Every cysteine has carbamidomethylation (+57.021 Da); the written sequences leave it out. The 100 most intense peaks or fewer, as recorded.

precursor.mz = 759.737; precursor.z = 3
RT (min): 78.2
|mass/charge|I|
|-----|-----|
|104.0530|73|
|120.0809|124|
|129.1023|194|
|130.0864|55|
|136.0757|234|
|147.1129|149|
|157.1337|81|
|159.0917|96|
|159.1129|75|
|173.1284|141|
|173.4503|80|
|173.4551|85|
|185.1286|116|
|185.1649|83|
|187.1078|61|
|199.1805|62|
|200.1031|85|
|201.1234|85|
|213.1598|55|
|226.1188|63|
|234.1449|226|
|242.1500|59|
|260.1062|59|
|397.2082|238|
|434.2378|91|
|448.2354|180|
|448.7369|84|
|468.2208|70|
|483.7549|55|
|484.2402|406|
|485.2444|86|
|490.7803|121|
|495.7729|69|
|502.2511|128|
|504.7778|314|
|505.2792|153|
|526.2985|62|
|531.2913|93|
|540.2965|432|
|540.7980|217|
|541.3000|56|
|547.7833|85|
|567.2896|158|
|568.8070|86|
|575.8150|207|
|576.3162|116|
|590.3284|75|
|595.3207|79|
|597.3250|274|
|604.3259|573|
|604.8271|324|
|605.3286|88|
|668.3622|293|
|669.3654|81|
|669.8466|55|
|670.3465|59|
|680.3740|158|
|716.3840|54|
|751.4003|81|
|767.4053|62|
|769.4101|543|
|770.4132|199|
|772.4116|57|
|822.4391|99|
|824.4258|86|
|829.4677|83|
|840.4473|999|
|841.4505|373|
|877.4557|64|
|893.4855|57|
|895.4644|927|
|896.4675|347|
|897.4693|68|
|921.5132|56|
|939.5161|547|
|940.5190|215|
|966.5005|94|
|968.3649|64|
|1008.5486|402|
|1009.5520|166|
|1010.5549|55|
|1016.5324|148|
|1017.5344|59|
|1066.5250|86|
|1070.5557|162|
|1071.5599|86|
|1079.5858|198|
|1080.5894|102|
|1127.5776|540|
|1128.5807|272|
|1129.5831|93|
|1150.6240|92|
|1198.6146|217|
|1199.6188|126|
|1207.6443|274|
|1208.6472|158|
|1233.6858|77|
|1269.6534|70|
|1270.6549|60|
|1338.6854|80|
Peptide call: SVSGHVISGALAAGMVATALSYSK, probability 99%
Formula: C99H165N27O32S | Matched intensity: 88% | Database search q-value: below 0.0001 | Organism: Sulfurospirillum multivorans | Measured neutral mass: 2276.189 Da
Annotation:
104.0530: imm(M)
129.1023: y1-H2O
130.0864: y1-NH3
136.0757: imm(Y)
147.1129: y1
157.1337: int AL-CO
159.1129: a2
173.1284: int IS-CO
185.1286: int AL
185.1649: int VI-CO
187.1078: b2
200.1031: int AAG
201.1234: int IS
213.1598: int VI
234.1449: y2
242.1500: int GAL
260.1062: int AGM
397.2082: y3
448.2354: b10++
448.7369: b10++ iso1
468.2208: b5
484.2402: y4
485.2444: y4 iso1
495.7729: b11-H2O++
504.7778: b11++
505.2792: b11++ iso1
531.2913: b12-H2O++
540.2965: b12++
540.7980: b12++ iso1
541.3000: b12++ iso2
567.2896: b6
575.8150: b13++
576.3162: b13++ iso1
595.3207: b14-H2O++
597.3250: y5
604.3259: b14++
604.8271: b14++ iso1
605.3286: b14++ iso2
668.3622: y6
669.3654: y6 iso1
669.8466: b15++
670.3465: b15++ iso1
680.3740: b7
751.4003: y7-H2O
767.4053: b8
769.4101: y7
770.4132: y7 iso1
822.4391: y8-H2O
824.4258: b9
840.4473: y8
841.4505: y8 iso1
877.4557: b10-H2O
895.4644: b10
896.4675: b10 iso1
897.4693: b10 iso2
921.5132: y9-H2O
939.5161: y9
940.5190: y9 iso1
1008.5486: b11
1009.5520: b11 iso1
1010.5549: b11 iso2
1070.5557: y10
1071.5599: y10 iso1
1079.5858: b12
1080.5894: b12 iso1
1127.5776: y11
1128.5807: y11 iso1
1129.5831: y11 iso2
1150.6240: b13
1198.6146: y12
1199.6188: y12 iso1
1207.6443: b14
1208.6472: b14 iso1
1269.6534: y13
1270.6549: y13 iso1
1338.6854: b15

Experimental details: Species listed for the study: Sulfurospirillum multivorans and Sulfurospirillum cavolei NBRC 109482. Conditions of this sample: material: cells; extract: crude extract, short SDS gel cleanup. The proteins underwent trypsin digestion. Spectra from Orbitrap Fusion, fragmentation method HCD.